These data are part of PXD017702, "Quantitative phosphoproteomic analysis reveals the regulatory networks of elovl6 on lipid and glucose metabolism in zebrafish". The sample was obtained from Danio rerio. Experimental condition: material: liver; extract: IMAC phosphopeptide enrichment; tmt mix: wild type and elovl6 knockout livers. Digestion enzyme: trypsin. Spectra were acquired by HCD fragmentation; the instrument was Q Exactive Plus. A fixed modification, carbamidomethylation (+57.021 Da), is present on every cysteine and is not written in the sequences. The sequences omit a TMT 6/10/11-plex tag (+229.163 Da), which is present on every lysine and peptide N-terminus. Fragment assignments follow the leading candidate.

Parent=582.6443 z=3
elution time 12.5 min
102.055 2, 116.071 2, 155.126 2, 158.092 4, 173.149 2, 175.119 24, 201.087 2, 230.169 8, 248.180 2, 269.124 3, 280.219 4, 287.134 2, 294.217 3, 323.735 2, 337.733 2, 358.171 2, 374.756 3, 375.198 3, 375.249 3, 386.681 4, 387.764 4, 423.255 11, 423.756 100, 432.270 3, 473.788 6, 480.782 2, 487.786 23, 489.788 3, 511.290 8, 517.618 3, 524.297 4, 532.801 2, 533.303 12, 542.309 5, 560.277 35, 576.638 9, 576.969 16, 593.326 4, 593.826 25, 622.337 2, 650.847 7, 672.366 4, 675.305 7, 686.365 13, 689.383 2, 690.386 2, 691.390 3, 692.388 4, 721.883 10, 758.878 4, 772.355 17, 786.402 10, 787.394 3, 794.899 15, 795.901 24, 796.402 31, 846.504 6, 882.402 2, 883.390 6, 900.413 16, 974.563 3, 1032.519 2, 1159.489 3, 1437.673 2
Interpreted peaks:
175.12: y1 +R
375.20: y3 +AE
560.28: y6 +GGA
675.31: y7 +D
772.36: y8 +P
386.68: y8++
900.41: y9 +Q
1159.49: y12 +SGD
294.22: b1++ +K
337.73: b2++ +S
846.50: b4 +GD
423.76: b4++
974.56: b5 +Q
487.79: b5++
593.83: b7++ +PD
622.34: b8++ +G
650.85: b9++ +G
686.37: b10++ +A
721.88: b11++ +A
786.40: b12++ +E
158.09: y1-NH3
287.13: y2-NH3
358.17: y3-NH3
882.40: y9-H2O
883.39: y9-NH3
576.64: prec-H2O+++
576.97: prec-NH3+++
201.09: internal AE
102.06: Imm-E
230.17: cleaved tag
First choice: KSGDQPDGGAAER
Probability: 0.99
Modified residues: only the fixed ones; Calculated mass: 1744.9110 Da; Precursor mass error: +0.1 ppm; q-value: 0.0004; Source protein: Band 4.1-like protein 2 isoform X1 (wu:fi46h04, A0AC58I782); Position in protein: 137-149; Taxon: Danio rerio; Observed mass: 1744.911 Da; Stretches of unproven order: G3-D4